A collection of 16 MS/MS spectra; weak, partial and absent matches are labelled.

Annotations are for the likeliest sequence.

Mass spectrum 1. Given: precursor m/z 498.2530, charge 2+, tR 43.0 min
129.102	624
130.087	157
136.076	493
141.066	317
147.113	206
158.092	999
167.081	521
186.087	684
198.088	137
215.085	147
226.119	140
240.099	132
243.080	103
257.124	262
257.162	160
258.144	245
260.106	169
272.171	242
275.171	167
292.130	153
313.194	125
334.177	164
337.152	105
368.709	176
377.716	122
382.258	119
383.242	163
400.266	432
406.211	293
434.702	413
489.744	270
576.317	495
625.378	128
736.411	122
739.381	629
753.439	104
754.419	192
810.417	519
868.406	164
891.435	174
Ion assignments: 147.113: y1 +K; 275.171: y2 +Q; 406.211: y3 +M; 576.317: y5 +GL; 739.381: y6 +Y; 810.417: y7 +A; 186.087: b2 +NA; 257.124: b3 +A; 129.102: y1-H2O; 130.087: y1-NH3; 257.162: y2-H2O; 258.144: y2-NH3; 240.099: b3-NH3; 158.092: a2; 489.744: precursor-NH3^2; 260.106: internal MQ; 292.130: internal AYG; 334.177: internal YGL; 136.076: Imm-Y
Peptide candidates: {"NAAYGLMQK": "99%"}
Modified residues: none
Cleavages seen: 6 of 8
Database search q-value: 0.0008
Source protein: Conserved oligomeric Golgi complex subunit 3 (LOC113496363, A0A7E5VSN1)
Protein's organism: Trichoplusia ni
Residues the ladder does not order: N1-A2, G5-L6

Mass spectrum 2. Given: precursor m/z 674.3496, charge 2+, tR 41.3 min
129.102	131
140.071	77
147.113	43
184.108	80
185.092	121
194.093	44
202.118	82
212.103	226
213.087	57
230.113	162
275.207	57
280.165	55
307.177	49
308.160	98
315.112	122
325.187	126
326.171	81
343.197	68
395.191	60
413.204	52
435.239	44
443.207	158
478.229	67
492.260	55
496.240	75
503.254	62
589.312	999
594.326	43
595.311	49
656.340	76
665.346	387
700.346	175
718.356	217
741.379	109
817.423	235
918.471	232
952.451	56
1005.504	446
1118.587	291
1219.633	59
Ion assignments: 147.113: y1 +K; 275.207: y2 +K; 435.239: y3 +C(+57.02); 492.260: y4 +G; 589.312: y5 +P; 718.356: y6 +E; 817.423: y7 +V; 918.471: y8 +T; 1005.504: y9 +S; 503.254: y9^2; 1118.587: y10 +L; 1219.633: y11 +T; 230.113: b2 +QT; 343.197: b3 +L; 129.102: y1-H2O; 700.346: y6-H2O; 212.103: b2-H2O; 213.087: b2-NH3; 325.187: b3-H2O; 326.171: b3-NH3; 413.204: b4-NH3; 741.379: b7-H2O; 202.118: a2; 665.346: precursor-H2O^2; 315.112: internal PGC(+57.02); 443.207: internal PGC(+57.02)K
Peptide candidates: {"QTLSTVEPGC(+57.02)KK": "99%"}
Modified residues: carbamidomethylation on C10
Cleavages seen: 11 of 11
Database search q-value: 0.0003
Source protein: Ankyrin repeat domain-containing protein 17 isoform X1 (LOC113496677, A0A7E5VUF2)
Protein's organism: Trichoplusia ni
Specificity: one end was not made by the enzyme
Residues the ladder does not order: none

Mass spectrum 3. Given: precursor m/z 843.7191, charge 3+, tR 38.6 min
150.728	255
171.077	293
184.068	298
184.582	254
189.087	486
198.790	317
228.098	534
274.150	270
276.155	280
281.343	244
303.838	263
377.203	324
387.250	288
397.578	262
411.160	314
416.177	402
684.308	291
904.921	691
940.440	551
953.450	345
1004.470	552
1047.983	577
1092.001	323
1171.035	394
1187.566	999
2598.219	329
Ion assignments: 276.155: y2 +EK; 377.203: y3 +T; 953.450: y9; 1187.566: y11 +PH; 904.921: y18^2; 940.440: y19^2 +A; 1004.470: y21^2 +GA; 1047.983: y22^2 +S; 189.087: b2 +ST; 171.077: b2-H2O; 228.098: b3-H2O; 416.177: b5-H2O
Peptide candidates: {"STGTSSGAASTSSSATPHGAEGYVTEK at M+1": "90%"}
Modified residues: none
Cleavages seen: 9 of 26
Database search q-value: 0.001
Source protein: Uncharacterized protein LOC113496894 isoform X1 (LOC113496894, A0A7E5VUS3)
Protein's organism: Trichoplusia ni
Residues the ladder does not order: S1-T2, G3-S5, G7-A8, S10-T16, P17-H18, G19-V24, E26-K27

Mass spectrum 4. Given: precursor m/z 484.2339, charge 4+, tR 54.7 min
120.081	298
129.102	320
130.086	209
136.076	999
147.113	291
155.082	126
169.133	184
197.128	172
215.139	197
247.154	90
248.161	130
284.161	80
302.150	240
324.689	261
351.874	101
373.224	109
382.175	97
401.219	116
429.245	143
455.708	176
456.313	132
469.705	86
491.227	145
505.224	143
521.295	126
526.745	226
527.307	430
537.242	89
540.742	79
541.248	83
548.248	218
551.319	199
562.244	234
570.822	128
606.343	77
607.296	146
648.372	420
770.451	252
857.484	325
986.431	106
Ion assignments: 147.113: y1 +K; 248.161: y2 +T; 551.319: y5 +GFV; 648.372: y6 +P; 324.689: y6^2; 607.296: y15^3; 986.431: b8; 562.244: b9^2 +H; 129.102: y1-H2O; 130.086: y1-NH3; 155.082: internal PG; 302.150: internal PGF; 401.219: internal PGFV; 120.081: Imm-F; 136.076: Imm-Y
Peptide candidates: {"(+43.01)-AAFHREC(+57.02)AHYPGFVTK": "35%"}

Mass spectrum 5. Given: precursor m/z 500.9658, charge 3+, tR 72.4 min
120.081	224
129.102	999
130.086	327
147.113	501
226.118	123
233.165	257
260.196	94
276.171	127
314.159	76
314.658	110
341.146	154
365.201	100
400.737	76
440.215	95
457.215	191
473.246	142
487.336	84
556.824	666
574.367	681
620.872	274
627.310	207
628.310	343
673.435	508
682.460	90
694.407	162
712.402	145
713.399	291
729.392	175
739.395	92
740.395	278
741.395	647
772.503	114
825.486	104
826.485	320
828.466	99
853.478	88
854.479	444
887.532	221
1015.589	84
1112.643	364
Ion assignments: 147.113: y1 +K; 487.336: y4 +IRA; 574.367: y5 +S; 673.435: y6 +V; 772.503: y7 +V; 887.532: y8 +D; 1015.589: y9 +Q; 1112.643: y10 +P; 556.824: y10^2; 620.872: y11^2 +K; 694.407: y12^2 +F; 729.392: b6; 365.201: b6^2; 828.466: b7 +V; 129.102: y1-H2O; 130.086: y1-NH3; 233.165: a2; 226.118: internal PQ; 276.171: internal FK; 341.146: internal PQD; 440.215: internal PQDV; 120.081: Imm-F
Peptide candidates: {"IFKPQDVVSIRAK": "99%"}
Modified residues: none
Cleavages seen: 10 of 12
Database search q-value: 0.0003
Specificity: one end was not made by the enzyme
Residues the ladder does not order: I10-A12

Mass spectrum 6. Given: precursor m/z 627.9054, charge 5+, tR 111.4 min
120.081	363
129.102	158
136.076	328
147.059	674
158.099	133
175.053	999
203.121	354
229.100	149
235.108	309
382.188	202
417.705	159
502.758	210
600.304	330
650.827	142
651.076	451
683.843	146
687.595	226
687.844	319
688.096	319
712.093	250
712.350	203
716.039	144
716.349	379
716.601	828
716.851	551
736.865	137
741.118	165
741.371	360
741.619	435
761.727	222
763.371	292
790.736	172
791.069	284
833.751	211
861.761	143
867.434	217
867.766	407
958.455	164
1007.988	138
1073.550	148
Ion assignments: 600.304: y4; 763.371: y5 +Y; 382.188: y5^2; 417.705: y6^2 +A; 502.758: y8^2 +GL; 1073.550: y18^2; 716.039: y18^3; 761.727: y19^3 +H; 790.736: y20^3 +S; 833.751: y21^3 +E; 867.434: y22^3 +T; 175.053: b1 +(+43.01)-M; 129.102: y1-H2O; 147.059: a1; 120.081: Imm-F; 136.076: Imm-Y; 791.069: y20^3 M+1; 867.766: y22^3 M+1
Peptide candidates: {"(+43.01)-MVDFTESHNASIMRQLLDGLAYC(+57.02)HRK": "40%"}

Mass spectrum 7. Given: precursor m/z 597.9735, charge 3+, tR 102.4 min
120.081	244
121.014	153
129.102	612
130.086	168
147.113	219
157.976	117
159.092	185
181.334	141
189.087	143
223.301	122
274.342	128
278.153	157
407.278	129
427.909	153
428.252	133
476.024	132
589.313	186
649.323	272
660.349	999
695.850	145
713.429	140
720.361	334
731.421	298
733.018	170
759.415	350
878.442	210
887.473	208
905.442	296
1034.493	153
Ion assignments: 147.113: y1 +K; 278.153: y2 +M; 649.323: y5 +EEL; 720.361: y6 +A; 905.442: y8 +NA; 589.313: b4; 660.349: b5 +A; 759.415: b6 +V; 887.473: b7 +Q; 129.102: y1-H2O; 130.086: y1-NH3; 731.421: a6; 120.081: Imm-F
Peptide candidates: {"(+43.01)-ERLFAVQNAAEELMK": "80%"}

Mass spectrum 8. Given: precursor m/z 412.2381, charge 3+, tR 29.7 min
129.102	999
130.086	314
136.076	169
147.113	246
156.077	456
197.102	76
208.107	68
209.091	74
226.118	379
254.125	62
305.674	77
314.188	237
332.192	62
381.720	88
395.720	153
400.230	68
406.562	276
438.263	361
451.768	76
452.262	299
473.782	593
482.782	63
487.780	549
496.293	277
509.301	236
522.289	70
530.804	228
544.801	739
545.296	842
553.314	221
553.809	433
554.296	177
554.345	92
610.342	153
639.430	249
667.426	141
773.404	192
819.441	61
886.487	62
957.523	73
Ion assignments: 147.113: y1 +K; 332.192: y3 +AN; 482.782: y8^2; 314.188: b5^2; 395.720: b6^2 +Y; 452.262: b7^2 +L; 487.780: b8^2 +A; 544.801: b9^2 +N; 129.102: y1-H2O; 130.086: y1-NH3; 473.782: y8-H2O^2; 254.125: b2-NH3; 610.342: b5-NH3; 305.674: b5-NH3^2; 773.404: b6-NH3; 886.487: b7-NH3; 957.523: b8-NH3; 406.562: precursor-NH3^3; 136.076: Imm-Y
Peptide candidates: {"(+57.02)-GRISRYLANK": "65%"}

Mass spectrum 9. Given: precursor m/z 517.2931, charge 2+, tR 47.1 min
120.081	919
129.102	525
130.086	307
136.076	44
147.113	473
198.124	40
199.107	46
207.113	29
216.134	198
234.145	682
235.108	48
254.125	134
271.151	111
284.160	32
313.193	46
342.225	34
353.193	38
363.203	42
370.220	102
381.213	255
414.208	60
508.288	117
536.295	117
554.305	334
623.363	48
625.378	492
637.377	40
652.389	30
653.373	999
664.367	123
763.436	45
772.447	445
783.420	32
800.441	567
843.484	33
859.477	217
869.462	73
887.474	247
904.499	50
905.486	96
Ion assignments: 147.113: y1 +K; 234.145: y2 +S; 381.213: y3 +F; 284.160: y5^2 +SV; 664.367: y6 +P; 763.436: y7 +V; 271.151: b2 +NR; 370.220: b3 +V; 554.305: b5 +PS; 653.373: b6 +V; 800.441: b7 +F; 887.474: b8 +S; 129.102: y1-H2O; 130.086: y1-NH3; 216.134: y2-H2O; 363.203: y3-H2O; 254.125: b2-NH3; 353.193: b3-NH3; 536.295: b5-H2O; 783.420: b7-NH3; 869.462: b8-H2O; 342.225: a3; 625.378: a6; 772.447: a7; 859.477: a8; 508.288: precursor-H2O^2; 207.113: internal FS-CO; 235.108: internal FS; 120.081: Imm-F
Peptide candidates: {"NRVPSVFSK": "99%"}
Modified residues: none
Cleavages seen: 7 of 8
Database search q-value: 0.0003
Source protein: Small ribosomal subunit protein uS4 (LOC113502023, A0A7E5WFJ6)
Protein's organism: Trichoplusia ni
Specificity: one end was not made by the enzyme
Residues the ladder does not order: N1-R2

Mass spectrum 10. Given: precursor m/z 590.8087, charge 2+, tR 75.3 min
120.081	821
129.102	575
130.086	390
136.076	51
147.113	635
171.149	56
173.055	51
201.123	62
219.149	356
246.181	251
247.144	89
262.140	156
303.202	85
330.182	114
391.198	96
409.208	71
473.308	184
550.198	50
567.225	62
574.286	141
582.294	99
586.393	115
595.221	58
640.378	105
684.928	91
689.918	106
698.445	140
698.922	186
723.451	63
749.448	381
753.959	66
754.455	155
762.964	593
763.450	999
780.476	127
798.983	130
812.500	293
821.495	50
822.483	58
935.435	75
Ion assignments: 147.113: y1 +K; 246.181: y2 +V; 303.202: y3 +G; 473.308: y5 +GL; 586.393: y6 +I; 723.451: y7 +H; 780.476: y8 +G; 173.055: b2 +GD; 595.221: b6; 935.435: b10; 129.102: y1-H2O; 130.086: y1-NH3; 763.450: y8-NH3; 567.225: a6; 582.294: precursor-NH3^2
Peptide candidates: {"GDNNGHIGLGVK": "99%"}
Modified residues: none
Cleavages seen: 8 of 11
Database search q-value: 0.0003
Source protein: Small ribosomal subunit protein uS5 (LOC113507345, A0A7E5WYR8)
Protein's organism: Trichoplusia ni
Specificity: one end was not made by the enzyme
Residues the ladder does not order: G1-D2, G8-L9

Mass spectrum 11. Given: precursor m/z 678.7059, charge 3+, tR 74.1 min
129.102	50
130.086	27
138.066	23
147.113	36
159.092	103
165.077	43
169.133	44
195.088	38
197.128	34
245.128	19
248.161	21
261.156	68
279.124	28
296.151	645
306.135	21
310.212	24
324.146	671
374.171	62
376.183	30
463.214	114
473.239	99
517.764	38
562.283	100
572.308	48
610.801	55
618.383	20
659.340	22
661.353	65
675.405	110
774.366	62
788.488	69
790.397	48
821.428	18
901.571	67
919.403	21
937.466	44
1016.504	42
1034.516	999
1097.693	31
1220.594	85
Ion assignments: 147.113: y1 +K; 248.161: y2 +T; 618.383: y6; 675.405: y7 +G; 788.488: y8 +L; 901.571: y9 +L; 1097.693: y11 +PV; 129.102: y1-H2O; 130.086: y1-NH3; 919.403: b8-H2O
Peptide candidates: {"RKPSAEST(+79.97)PVLLGGVTITK": "40%", "RKPSAES(+79.97)TPVLLGGVTITK": "25%", "RKPS(+79.97)AESTPVLLGGVTITK": "15%"}
Source protein: RE1-silencing transcription factor-like isoform X4 (LOC113493546, A0A7E5VGK3)
Protein's organism: Trichoplusia ni

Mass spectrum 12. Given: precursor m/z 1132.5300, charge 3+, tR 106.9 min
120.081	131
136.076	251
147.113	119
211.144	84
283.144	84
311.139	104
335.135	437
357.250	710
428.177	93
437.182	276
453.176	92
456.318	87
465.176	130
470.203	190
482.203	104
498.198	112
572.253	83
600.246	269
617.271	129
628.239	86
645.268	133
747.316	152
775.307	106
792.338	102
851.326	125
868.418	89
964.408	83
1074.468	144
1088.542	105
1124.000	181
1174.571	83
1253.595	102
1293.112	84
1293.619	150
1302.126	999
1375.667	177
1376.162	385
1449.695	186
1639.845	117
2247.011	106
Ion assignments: 147.113: y1 +K; 357.250: y3 +PL; 456.318: y4 +V; 1639.845: y15; 1088.542: y19^2; 1174.571: y21^2 +GD; 1253.595: y23^2 +GT; 1302.126: y24^2 +P; 1375.667: y25^2 +F; 335.135: b3 +YGN; 498.198: b4 +Y; 645.268: b5 +F; 792.338: b6 +F; 1293.112: y24-H2O^2; 1293.619: y24-NH3^2; 628.239: b5-NH3; 775.307: b6-NH3; 470.203: a4; 617.271: a5; 211.144: internal PL; 283.144: internal YF-CO; 311.139: internal YF; 428.177: internal PGTGD; 482.203: internal GNYF; 572.253: internal NYFF; 120.081: Imm-F; 136.076: Imm-Y; 1376.162: y25^2 M+1
Peptide candidates: {"YGNYFFPGTGDMYEIGAESGRYYSVNVPLK at M+1": "90%"}
Modified residues: none
Cleavages seen: 11 of 29
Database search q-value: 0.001
Source protein: Histone deacetylase (LOC113503209, A0A7E5WJI4)
Protein's organism: Trichoplusia ni
Residues the ladder does not order: Y1-N3, G8-T9, G10-D11, M12-I15, G16-N26, P28-L29

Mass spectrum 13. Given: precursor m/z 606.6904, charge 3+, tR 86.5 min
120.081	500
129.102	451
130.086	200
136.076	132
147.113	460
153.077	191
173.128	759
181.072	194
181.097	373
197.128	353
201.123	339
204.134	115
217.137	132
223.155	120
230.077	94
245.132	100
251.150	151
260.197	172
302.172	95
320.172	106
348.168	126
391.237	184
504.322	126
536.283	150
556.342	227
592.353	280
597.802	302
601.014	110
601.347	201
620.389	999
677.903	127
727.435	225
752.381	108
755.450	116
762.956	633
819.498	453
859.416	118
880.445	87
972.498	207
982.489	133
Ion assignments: 147.113: y1 +K; 260.197: y2 +L; 620.389: y10^2; 677.903: y11^2 +D; 727.435: y12^2 +V; 762.956: y13^2 +A; 819.498: y14^2 +L; 181.072: b1 +(+43.01)-H; 129.102: y1-H2O; 130.086: y1-NH3; 153.077: a1; 601.014: precursor-NH3^3; 601.347: precursor-NH3^3 M+1
Peptide candidates: {"(+43.01)-HLAVDIRMVNPRLLK": "90%"}
Modified residues: carbamylation on the N-terminus
Cleavages seen: 7 of 14
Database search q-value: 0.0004
Source protein: Large ribosomal subunit protein uL6 (LOC113497792, A0A7E5VYY3)
Protein's organism: Trichoplusia ni
Residues the ladder does not order: I6-L13

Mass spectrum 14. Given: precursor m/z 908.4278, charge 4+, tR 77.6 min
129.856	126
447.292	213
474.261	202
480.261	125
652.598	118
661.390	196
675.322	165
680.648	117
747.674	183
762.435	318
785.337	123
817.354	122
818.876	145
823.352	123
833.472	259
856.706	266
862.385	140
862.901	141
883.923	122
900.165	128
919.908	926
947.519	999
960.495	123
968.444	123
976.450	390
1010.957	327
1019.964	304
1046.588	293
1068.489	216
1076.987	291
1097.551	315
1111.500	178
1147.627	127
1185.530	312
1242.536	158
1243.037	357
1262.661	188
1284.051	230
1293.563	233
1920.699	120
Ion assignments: 447.292: y4; 661.390: y6 +VD; 762.435: y7 +T; 833.472: y8 +A; 947.519: y9 +N; 474.261: y9^2; 1046.588: y10 +V; 1147.627: y11 +T; 1262.661: y12 +D; 960.495: b8; 1097.551: b9 +H; 675.322: b11^2 +HD; 818.876: b14^2 +SAE; 862.385: b15^2 +S; 919.908: b16^2 +D; 976.450: b17^2 +L; 1019.964: b18^2 +S; 1076.987: b19^2 +N; 1242.536: b22^2 +SED; 1010.957: b18-H2O^2; 1111.500: b20-H2O^2; 1284.051: b23-H2O^2; 1243.037: b22^2 M+1
Peptide candidates: {"(+43.01)-DTVANRLFHHDSAESDLSNSEDTVNATVDATKK": "75%"}

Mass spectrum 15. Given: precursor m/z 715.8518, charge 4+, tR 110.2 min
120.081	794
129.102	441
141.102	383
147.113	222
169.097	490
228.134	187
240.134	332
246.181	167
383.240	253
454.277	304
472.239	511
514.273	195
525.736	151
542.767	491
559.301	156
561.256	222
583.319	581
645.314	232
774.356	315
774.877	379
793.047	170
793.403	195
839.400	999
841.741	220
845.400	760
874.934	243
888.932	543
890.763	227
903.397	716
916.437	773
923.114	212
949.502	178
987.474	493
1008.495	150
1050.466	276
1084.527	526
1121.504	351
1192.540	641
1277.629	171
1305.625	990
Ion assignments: 147.113: y1 +K; 246.181: y2 +V; 383.240: y3 +H; 454.277: y4 +A; 583.319: y5 +E; 845.400: y7 +MM; 916.437: y8 +A; 987.474: y9 +A; 1084.527: y10 +P; 542.767: y10^2; 514.273: b5; 645.314: b6 +M; 774.356: b7 +E; 903.397: b8 +E; 1050.466: b9 +F; 525.736: b9^2; 1121.504: b10 +A; 561.256: b10^2; 1192.540: b11 +A; 1305.625: b12 +I; 774.877: b14^2 +KD; 839.400: b15^2 +E; 888.932: b16^2 +V; 1008.495: b19^2 +PAA; 129.102: y1-H2O; 1277.629: a12; 141.102: internal PA-CO; 169.097: internal PA; 240.134: internal PAA; 472.239: internal KDEV; 120.081: Imm-F
Peptide candidates: {"(+43.01)-ATRAAMEEFAAIKDEVPAAMMEAHVK": "60%"}

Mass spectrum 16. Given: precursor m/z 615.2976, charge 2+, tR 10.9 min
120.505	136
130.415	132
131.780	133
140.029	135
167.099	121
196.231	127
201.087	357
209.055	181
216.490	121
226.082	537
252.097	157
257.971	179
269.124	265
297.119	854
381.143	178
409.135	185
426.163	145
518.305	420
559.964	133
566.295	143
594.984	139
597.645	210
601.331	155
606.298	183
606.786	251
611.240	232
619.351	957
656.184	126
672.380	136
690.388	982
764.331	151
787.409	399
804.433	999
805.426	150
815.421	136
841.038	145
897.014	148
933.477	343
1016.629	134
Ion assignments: 518.305: y4; 619.351: y5 +T; 690.388: y6 +A; 804.433: y7 +N; 933.477: y8 +E; 226.082: b2 +(-18.01)-EN; 297.119: b3 +A; 426.163: b4 +E; 611.240: b6 +NA; 672.380: y6-H2O; 787.409: y7-NH3; 209.055: b2-NH3; 409.135: b4-NH3; 269.124: a3; 606.298: precursor-H2O^2; 606.786: precursor-NH3^2; 201.087: internal AE
Peptide candidates: {"(-18.01)-ENAENATNTRK": "75%"}

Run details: Taxonomy: Trichoplusia ni. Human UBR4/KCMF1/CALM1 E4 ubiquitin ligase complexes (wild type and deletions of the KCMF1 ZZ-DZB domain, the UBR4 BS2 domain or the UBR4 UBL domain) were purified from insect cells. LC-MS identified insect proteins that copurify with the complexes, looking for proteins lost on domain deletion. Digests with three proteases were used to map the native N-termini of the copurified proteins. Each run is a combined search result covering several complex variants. Conditions of this sample: strain: High Five cells; material: purified recombinant human UBR4/KCMF1/CALM1 complex with copurified insect proteins; extract: HisTrap affinity and size-exclusion purification. Peptides were generated by digestion with trypsin. The spectra come from Orbitrap Exploris 480, and fragmentation was by HCD.